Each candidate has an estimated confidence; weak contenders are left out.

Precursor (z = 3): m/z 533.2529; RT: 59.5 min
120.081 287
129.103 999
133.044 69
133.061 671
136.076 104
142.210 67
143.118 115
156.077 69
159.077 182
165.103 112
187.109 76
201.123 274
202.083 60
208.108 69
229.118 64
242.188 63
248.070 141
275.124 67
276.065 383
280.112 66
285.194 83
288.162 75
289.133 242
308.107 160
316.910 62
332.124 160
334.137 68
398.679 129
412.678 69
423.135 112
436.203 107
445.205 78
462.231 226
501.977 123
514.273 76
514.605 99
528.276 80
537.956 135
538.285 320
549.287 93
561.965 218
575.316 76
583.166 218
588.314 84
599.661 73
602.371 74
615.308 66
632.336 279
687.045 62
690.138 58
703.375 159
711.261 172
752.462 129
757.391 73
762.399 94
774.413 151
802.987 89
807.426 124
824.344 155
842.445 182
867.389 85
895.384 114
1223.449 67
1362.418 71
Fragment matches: 334.137 -> y3, 462.231 -> y4, 575.316 -> y5, 288.162 -> y5++, 632.336 -> y6, 703.375 -> y7, 774.413 -> y8, 588.314 -> y11++, 276.065 -> b2, 423.135 -> b3, 583.166 -> b4, 711.261 -> b5, 824.344 -> b6, 412.678 -> b6++, 895.384 -> b7, 202.083 -> y2-H2O, 445.205 -> y4-NH3, 615.308 -> y6-NH3, 757.391 -> y8-NH3, 248.070 -> a2, 867.389 -> a7, 436.203 -> internal FC(cam)K, 549.287 -> internal FC(cam)KI, 120.081 -> F immonium, 133.044 -> C(cam) immonium
Assignment: DC(cam)FC(cam)KIAAGIKNNS (99%)
Elemental formula: C66H108N20O22S2; Explained intensity: 37%; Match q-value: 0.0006; Measured neutral mass: 1596.737 Da; Cleavage: one end was not made by the enzyme

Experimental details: Enzymatic digestion was performed using Asp-N. MS instrument: Orbitrap Exploris 480 | fragmentation: HCD.